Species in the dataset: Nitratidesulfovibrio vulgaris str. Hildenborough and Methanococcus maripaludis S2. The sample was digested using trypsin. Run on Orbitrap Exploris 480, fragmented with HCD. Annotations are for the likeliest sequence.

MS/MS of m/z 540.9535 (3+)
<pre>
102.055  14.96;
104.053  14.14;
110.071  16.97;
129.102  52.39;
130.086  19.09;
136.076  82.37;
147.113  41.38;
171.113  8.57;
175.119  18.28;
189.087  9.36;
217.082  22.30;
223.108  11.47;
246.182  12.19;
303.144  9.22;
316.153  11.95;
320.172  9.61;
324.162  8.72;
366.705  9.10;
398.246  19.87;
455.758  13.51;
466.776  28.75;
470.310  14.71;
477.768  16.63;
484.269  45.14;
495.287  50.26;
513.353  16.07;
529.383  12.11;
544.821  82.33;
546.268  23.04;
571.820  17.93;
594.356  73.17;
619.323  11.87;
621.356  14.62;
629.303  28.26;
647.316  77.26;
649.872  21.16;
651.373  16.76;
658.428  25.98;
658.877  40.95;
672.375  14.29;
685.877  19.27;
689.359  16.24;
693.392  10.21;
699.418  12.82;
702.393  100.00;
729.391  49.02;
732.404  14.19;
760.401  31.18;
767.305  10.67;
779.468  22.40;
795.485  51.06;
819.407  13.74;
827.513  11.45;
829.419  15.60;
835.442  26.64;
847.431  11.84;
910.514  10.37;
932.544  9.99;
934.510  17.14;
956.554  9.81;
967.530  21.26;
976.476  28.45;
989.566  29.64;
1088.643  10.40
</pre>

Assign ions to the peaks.
136.08 -> imm Y; 129.10 -> y1-H2O; 729.39 -> y12++; 147.11 -> y1; 685.88 -> y11++; 130.09 -> y1-NH3; 571.82 -> y9++; 513.35 -> y4; 102.06 -> imm E; 621.36 -> y10++; 699.42 -> y6; 223.11 -> a2; 827.51 -> y7; 956.55 -> y8

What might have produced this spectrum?
YSEVWEKADLRPK
Probability correct: 99%
Looks chimeric with: YRPETLSEVVGHHEIIKR, 4+, precursor 541.55. Ions: 175.12 -> y1; 320.17 -> b2; 529.38 -> y4; 546.27 -> b4; 647.32 -> b5; 658.43 -> y5; 760.40 -> b6; 795.49 -> y6; 847.43 -> b7; 932.54 -> y7; 976.48 -> b8; 989.57 -> y8